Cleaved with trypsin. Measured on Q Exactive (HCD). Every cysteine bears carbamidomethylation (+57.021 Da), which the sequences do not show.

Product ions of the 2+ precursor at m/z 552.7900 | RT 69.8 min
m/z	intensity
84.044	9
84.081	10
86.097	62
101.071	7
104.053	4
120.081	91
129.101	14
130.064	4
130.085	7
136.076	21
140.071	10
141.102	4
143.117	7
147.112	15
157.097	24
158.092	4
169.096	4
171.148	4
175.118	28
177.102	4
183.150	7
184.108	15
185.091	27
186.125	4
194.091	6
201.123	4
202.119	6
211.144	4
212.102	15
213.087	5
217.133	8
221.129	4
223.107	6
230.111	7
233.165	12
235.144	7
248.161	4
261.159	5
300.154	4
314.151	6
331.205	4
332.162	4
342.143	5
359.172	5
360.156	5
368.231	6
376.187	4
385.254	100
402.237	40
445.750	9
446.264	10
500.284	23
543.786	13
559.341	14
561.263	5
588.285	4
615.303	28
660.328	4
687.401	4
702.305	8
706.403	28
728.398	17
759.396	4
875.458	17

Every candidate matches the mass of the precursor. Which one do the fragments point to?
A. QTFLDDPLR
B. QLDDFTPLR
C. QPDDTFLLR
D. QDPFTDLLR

(A)
Matched b and y ions: 7 for A, 2 for B, 1 for C and 1 for D.

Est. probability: 0.90
Ion assignments: 84.044 imm Q-NH3, 86.097 imm L/I, 101.071 a_1, 120.081 imm F, 158.092 y_1-NH3, 175.118 y_1, 183.150 int PL-CO, 202.119 a_2, 211.144 int PL, 212.102 b_2-H2O, 213.087 b_2-NH3, 230.111 b_2, 233.165 int FL-CO, 261.159 int FL, 359.172 b_3-H2O, 360.156 b_3-NH3, 368.231 y_3-NH3, 376.187 int FLD, 385.254 y_3, 500.284 y_4, 543.786 precursor-H2O++, 615.303 y_5, 702.305 b_6-H2O, 728.398 y_6, 875.458 y_7